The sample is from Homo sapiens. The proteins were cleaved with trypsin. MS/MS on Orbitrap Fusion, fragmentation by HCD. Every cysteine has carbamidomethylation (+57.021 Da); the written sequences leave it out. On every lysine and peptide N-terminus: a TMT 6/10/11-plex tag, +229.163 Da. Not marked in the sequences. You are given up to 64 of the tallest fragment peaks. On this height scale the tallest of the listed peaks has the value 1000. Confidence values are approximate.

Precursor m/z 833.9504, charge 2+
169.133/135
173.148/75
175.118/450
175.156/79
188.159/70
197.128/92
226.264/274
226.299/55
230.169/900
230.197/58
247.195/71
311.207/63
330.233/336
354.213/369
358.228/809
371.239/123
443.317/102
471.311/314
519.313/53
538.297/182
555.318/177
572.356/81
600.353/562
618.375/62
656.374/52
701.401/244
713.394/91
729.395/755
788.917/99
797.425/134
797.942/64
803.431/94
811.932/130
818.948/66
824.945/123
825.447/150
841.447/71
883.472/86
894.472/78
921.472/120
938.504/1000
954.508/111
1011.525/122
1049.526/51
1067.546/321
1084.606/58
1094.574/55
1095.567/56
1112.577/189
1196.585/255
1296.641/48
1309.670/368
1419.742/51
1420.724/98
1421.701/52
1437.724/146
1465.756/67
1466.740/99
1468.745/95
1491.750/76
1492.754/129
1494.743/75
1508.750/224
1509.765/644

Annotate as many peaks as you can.
175.12: y1 +R, 371.24: y3 +PV, 555.32: y5 +PS, 656.37: y6 +T, 713.39: y7 +G, 841.45: y9 +GA, 938.50: y10 +P, 1067.55: y11 +E, 1196.59: y12 +E, 1309.67: y13 +L, 358.23: b1 +Q, 471.31: b2 +L, 600.35: b3 +E, 729.40: b4 +E, 883.47: b6 +PG, 954.51: b7 +A, 1011.53: b8 +G, 1112.58: b9 +T, 354.21: y3-17, 538.30: y5-17, 921.47: y10-17, 1049.53: y11-18, 1094.57: b9-18, 330.23: a1, 443.32: a2, 572.36: a3, 701.40: a4, 824.95: p-18^2+, 169.13: internal-PV-28, 197.13: internal-PV, 230.17: cleaved tag, 825.45: p-18^2+ isotope

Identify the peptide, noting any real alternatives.
QLEEPGAGTPSPVR - 99%